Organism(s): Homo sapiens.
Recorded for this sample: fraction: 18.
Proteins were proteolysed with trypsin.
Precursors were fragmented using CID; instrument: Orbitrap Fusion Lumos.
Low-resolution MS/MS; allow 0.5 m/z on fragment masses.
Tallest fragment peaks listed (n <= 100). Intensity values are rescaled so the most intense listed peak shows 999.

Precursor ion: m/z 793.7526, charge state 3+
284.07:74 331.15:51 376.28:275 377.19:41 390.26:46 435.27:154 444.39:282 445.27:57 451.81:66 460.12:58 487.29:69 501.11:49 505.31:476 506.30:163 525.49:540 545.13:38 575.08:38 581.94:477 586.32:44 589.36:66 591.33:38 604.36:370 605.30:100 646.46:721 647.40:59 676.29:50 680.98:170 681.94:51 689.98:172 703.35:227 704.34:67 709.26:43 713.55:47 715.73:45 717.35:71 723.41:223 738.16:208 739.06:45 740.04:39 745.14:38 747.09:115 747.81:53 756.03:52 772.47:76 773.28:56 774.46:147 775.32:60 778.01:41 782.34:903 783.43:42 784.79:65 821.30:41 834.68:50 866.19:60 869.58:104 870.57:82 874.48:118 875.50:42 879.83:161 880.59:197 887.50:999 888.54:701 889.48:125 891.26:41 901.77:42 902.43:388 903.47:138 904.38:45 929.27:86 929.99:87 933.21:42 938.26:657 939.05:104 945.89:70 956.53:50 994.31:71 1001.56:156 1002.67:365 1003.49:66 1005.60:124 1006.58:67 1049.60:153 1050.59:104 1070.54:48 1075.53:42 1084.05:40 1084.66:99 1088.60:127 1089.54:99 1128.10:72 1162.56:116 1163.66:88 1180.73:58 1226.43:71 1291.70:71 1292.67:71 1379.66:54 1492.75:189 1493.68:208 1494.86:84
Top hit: (+229.16)-N(+0.98)GMAVAQFLESNPWVEK(+229.16) 90%
Elemental formula: C102[13C]8H169N23[15N]2O31S; Calculated mass: 2378.2346 Da; Explained intensity: 65%; Backbone bonds with an ion: 11 of 16; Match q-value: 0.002
Assigned peaks: y1 376.28 | y1 M+1 377.19 | y5^2 444.39 | y2-H2O 487.29 | y2 505.31 | y2 M+1 506.30 | b8^2 525.49 | b9^2 581.94 | y3 604.36 | y3 M+1 605.30 | b10^2 646.46 | b11-H2O^2 680.98 | b11^2 689.98 | b5 703.35 | b5 M+1 704.34 | b12^2 747.09 | y4-H2O 772.47 | b6 774.46 | b6 M+1 775.32 | y5-H2O 869.58 | a7 874.48 | y5 887.50 | y5 M+1 888.54 | b7 902.43 | b7 M+1 903.47 | b15^2 938.26 | y6 1001.56 | b16^2 1002.67 | b8 1049.60 | b8 M+1 1050.59 | y7-H2O 1070.54 | y7 1088.60 | y7 M+1 1089.54 | b9 1162.56 | b9 M+1 1163.66 | b10 1291.70 | b10 M+1 1292.67 | b12 1492.75 | b12 M+1 1493.68